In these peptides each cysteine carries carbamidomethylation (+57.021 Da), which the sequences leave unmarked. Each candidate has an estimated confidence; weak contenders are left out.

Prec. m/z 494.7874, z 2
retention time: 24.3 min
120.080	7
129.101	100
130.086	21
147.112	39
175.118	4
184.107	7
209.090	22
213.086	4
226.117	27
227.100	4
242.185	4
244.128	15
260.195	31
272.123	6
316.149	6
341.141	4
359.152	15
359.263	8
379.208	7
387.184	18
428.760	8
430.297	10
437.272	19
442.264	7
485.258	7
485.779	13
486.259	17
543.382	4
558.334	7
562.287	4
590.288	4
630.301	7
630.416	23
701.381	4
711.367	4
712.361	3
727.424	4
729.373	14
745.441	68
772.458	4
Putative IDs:
1) DKDSIAVLK: 99%
PTMs: none; Molecular formula: C43H77N11O15; Monoisotopic mass: 987.5601 Da; Mass error: +0.2 ppm; Share of listed intensity explained: 81%; Taxon: Caenorhabditis elegans
Peaks accounted for: y1 147.11; y2 260.20; y3 359.26; y4 430.30; y5 543.38; y6 630.42; y7 745.44; y8^2 437.27; b2 244.13; b3 359.15; b6 630.30; b7 729.37; y1-18 129.10; y1-17 130.09; y2-18 242.19; y7-18 727.42; y8-17^2 428.76; b2-18 226.12; b2-17 227.10; b3-18 341.14; b7-18 711.37; a7 701.38; prec-18^2 485.78; DSI internal 316.15; DSIA internal 387.18

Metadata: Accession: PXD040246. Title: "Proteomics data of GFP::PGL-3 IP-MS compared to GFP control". The sample material stems from Caenorhabditis elegans. Sample conditions: material: embryos; treatment: heat stress (26 °C); extract: GFP-Trap immunoprecipitation. Digestion was done with trypsin. Data were collected with HCD fragmentation on Orbitrap Exploris 480.